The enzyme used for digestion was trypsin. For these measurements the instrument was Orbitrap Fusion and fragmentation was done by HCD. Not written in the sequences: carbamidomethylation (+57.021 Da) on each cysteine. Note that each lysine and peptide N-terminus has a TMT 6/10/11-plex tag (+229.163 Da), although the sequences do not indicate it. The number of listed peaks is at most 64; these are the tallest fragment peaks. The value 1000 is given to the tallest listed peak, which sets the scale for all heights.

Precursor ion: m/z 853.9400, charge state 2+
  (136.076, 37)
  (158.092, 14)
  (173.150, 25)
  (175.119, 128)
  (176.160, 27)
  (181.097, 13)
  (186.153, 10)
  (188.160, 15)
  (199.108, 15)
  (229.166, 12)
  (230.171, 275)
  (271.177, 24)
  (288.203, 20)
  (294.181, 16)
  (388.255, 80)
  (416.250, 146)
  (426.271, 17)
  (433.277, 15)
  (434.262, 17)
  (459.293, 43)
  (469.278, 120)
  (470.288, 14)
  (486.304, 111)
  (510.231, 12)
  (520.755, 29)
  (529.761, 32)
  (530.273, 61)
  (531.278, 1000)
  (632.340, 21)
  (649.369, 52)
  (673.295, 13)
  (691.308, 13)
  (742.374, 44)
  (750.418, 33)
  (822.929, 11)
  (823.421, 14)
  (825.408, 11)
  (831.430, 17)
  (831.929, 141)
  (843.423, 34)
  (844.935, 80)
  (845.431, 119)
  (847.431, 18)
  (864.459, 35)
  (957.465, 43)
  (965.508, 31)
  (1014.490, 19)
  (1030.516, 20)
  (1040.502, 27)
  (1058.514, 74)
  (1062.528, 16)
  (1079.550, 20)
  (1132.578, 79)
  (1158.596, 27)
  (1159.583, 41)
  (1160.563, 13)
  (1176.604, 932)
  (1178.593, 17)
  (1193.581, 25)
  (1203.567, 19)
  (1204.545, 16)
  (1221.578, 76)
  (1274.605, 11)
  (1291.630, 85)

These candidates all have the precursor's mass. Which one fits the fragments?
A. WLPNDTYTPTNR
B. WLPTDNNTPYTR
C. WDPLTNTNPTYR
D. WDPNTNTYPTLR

Answer: D
For the b and y ions, the match counts are 3 for A, 3 for B, 6 for C and 17 for D.

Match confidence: 0.99
Matched peaks:
mz,ion
175.119,y1+
288.203,y2+
486.304,y4+
649.369,y5+
750.418,y6+
864.459,y7+
965.508,y8+
1079.550,y9+
1176.604,y10+
1291.630,y11+
416.250,b1+
531.278,b2+
742.374,b4+
843.423,b5+
957.465,b6+
1058.514,b7+
1221.578,b8+
158.092,y1-NH3+
271.177,y2-NH3+
469.278,y4-NH3+
632.340,y5-NH3+
847.431,y7-NH3+
1062.528,y9-NH3+
1158.596,y10-H2O+
1159.583,y10-NH3+
1274.605,y11-NH3+
825.408,b5-H2O+
1040.502,b7-H2O+
1203.567,b8-H2O+
1204.545,b8-NH3+
388.255,a1+
1030.516,a7+
1193.581,a8+
844.935,p-H2O++
845.431,p-NH3++
181.097,int. PT-H2O
199.108,int. PT
691.308,int. PNTNTY
136.076,Imm-Y
230.171,whole tag